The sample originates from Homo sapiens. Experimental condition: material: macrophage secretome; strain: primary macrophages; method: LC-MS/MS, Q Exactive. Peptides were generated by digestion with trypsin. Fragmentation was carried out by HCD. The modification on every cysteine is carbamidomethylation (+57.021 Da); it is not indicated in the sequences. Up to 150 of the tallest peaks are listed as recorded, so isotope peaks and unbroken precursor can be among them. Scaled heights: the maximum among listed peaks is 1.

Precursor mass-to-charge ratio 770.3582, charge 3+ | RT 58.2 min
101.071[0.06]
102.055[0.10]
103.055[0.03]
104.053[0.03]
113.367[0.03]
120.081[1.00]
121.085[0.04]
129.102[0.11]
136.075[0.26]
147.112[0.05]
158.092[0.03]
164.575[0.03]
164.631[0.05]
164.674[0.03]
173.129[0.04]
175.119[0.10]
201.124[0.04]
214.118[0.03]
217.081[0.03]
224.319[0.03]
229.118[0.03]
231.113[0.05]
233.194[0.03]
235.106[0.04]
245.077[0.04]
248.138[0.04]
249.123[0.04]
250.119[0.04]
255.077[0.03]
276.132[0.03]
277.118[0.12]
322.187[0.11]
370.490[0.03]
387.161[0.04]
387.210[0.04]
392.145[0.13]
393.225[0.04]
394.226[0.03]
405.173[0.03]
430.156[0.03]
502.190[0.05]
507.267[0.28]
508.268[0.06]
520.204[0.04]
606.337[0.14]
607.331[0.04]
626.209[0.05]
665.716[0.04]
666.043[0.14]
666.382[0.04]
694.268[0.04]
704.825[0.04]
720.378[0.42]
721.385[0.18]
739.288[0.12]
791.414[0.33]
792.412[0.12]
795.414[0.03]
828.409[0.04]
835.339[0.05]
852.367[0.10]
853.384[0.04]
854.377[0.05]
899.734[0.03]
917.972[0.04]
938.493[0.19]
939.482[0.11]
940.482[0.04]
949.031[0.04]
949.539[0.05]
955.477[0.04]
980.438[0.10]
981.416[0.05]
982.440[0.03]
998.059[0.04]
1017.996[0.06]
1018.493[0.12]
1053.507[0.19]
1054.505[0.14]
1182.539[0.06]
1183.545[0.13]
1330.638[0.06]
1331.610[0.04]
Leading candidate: YGMNCLIQFEDFANVNAFR (99%)
Formula: C103H149N27O30S2
Theoretical neutral mass: 2308.0405 Da
Precursor error: +5.3 ppm
Share of listed intensity explained: 68%
Bond coverage: 14 of 18
From protein: NADP-dependent malic enzyme (ME1, P48163)
Precursor neutral mass: 2308.053 Da
Assigned peaks: 175.119: y1, 322.187: y2, 393.225: y3, 507.267: y4, 606.337: y5, 720.378: y6, 791.414: y7, 938.493: y8, 1053.507: y9, 1182.539: y10, 626.209: b5, 739.288: b6, 852.367: b7, 980.438: b8, 158.092: y1-NH3, 835.339: b7-NH3, 214.118: internal-NV, 217.081: internal-ED-CO, 245.077: internal-ED, 248.138: internal-QF-CO, 249.123: internal-FE-CO, 276.132: internal-QF, 277.118: internal-FE, 392.145: internal-FED, 405.173: internal-QFE, 520.204: internal-QFED, 101.071: immonium Q, 102.055: immonium E, 104.053: immonium M, 120.081: immonium F, 136.075: immonium Y, 121.085: immonium F isotope, 508.268: y4 isotope, 721.385: y6 isotope, 792.412: y7 isotope, 1054.505: y9 isotope